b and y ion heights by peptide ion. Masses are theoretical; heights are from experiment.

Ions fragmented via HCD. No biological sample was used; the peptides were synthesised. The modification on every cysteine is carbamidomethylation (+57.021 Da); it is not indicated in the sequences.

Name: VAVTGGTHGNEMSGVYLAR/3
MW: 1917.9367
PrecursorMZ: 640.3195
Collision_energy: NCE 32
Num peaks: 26
171.113 66 b2
175.119 11 y1
246.156 6 y2
270.181 9 b3
359.240 7 y3
371.229 3 b4
512.246 2 b11^2
522.303 23 y4
621.372 5 y5
667.320 33 y12^2
678.393 17 y6
717.843 7 y13^2
746.354 9 y14^2
765.425 33 y7
774.865 48 y15^2
825.389 100 y16^2
874.923 62 y17^2
896.466 17 y8
910.441 36 y18^2
1023.485 6 b11
1025.508 8 y9
1139.551 9 y10
1154.526 2 b12
1196.573 35 y11
1298.579 2 b14
1333.632 6 y12

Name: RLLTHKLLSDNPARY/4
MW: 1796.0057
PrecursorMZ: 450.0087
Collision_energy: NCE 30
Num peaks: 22
182.081 12 y1
253.640 100 y4^2
270.192 2 b2
310.661 2 y5^2
311.195 4 b5^2
325.887 1 b8^3
338.182 9 y2
354.898 2 b9^3
375.243 18 b6^2
383.277 5 b3
393.240 18 b10^3
409.219 47 y3
431.254 9 b11^3
431.785 21 b7^2
484.324 5 b4
488.327 15 b8^2
506.272 86 y4
531.843 16 b9^2
589.356 27 b10^2
620.315 3 y5
646.378 9 b11^2
749.478 2 b6

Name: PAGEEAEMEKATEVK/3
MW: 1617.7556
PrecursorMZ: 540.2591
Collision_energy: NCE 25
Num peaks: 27
147.113 10 y1
169.097 19 b2
246.181 39 y2
338.205 2 y6^2
355.161 6 b4
468.247 10 y8^2
476.271 3 y4
484.204 7 b5
532.768 2 y9^2
547.309 10 y5
555.241 6 b6
568.287 7 y10^2
572.253 1 b11^2
622.777 3 b12^2
632.808 10 y11^2
675.404 5 y6
684.284 14 b7
687.298 29 b13^2
697.329 6 y12^2
725.840 100 y13^2
736.832 2 b14^2
761.359 74 y14^2
804.446 6 y7
815.324 5 b8
935.487 4 y8
944.367 7 b9
1064.529 1 y9

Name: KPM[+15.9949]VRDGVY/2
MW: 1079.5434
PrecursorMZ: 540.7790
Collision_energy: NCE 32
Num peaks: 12
182.081 22 y1
226.155 8 b2
372.197 14 b6^2
400.708 4 b7^2
450.242 14 b8^2
476.731 68 y8^2
609.299 6 y5
708.367 18 y6
743.387 4 b6
855.403 24 y7
899.477 6 b8
952.456 100 y8

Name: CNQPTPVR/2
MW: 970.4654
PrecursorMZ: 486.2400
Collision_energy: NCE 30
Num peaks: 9
175.119 9 y1
275.081 25 b2
285.174 2 y5^2
371.240 18 y3
403.139 22 b3
472.288 7 y4
569.341 100 y5
697.399 13 y6
811.442 3 y7

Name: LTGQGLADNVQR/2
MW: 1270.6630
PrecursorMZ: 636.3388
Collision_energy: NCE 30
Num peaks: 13
175.119 11 y1
215.139 36 b2
303.178 15 y2
402.246 10 y3
500.762 12 y9^2
516.289 28 y4
579.797 12 y11^2
631.316 44 y5
702.353 100 y6
815.437 33 y7
872.458 97 y8
1057.538 55 y10
1158.586 11 y11

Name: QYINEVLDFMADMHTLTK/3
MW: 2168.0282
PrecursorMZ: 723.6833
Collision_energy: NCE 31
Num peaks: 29
147.113 17 y1
248.160 23 y2
292.129 31 b2
361.245 11 y3
365.699 4 y6^2
405.213 11 b3
423.213 3 y7^2
458.731 17 y8^2
462.292 24 y4
519.256 2 b4
524.252 16 y9^2
597.786 20 y10^2
599.351 27 y5
648.299 10 b5
655.299 17 y11^2
711.841 37 y12^2
730.392 43 y6
747.367 8 b6
761.376 20 y13^2
825.897 4 y14^2
845.419 53 y7
882.918 18 y15^2
916.456 100 y8
939.460 4 y16^2
975.478 9 b8
1047.496 60 y9
1194.565 27 y10
1309.592 43 y11
1422.676 27 y12